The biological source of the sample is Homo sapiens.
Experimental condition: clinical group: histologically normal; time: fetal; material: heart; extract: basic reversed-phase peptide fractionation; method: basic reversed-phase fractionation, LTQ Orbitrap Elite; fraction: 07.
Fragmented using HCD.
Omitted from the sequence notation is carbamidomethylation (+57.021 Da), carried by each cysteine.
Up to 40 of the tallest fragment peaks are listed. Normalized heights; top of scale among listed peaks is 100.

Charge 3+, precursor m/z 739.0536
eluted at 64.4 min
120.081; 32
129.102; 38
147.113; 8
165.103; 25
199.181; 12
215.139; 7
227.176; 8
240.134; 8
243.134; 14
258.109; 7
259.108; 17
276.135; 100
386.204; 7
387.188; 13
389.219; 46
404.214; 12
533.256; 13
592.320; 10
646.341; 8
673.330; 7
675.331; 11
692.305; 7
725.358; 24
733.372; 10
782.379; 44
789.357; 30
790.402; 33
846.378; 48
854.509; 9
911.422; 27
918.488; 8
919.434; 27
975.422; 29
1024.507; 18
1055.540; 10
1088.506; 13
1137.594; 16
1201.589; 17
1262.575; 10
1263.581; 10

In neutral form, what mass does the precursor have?
That works out to 2214.139 Da: (m/z − 1.00728) × 3.

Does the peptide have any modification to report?
No, none.

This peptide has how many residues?
The peptide is 19 residues long.

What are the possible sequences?
KVKLEQQVDDLEGSLEQEK, probability 99%

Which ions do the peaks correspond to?
y1-H2O	129.102
y8	919.434
y3-NH3	387.188
y4	533.256
y3	404.214
b10^2+	592.320
y11 isotope	1263.581
y11	1262.575
y6	733.372
b7	854.509
y1	147.113
y5	646.341
y3-H2O	386.204

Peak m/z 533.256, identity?
The peak at m/z 533.256 belongs to y4, i.e. the last 4 residues (EQEK), charge 1+.

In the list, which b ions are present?
b7 and b10.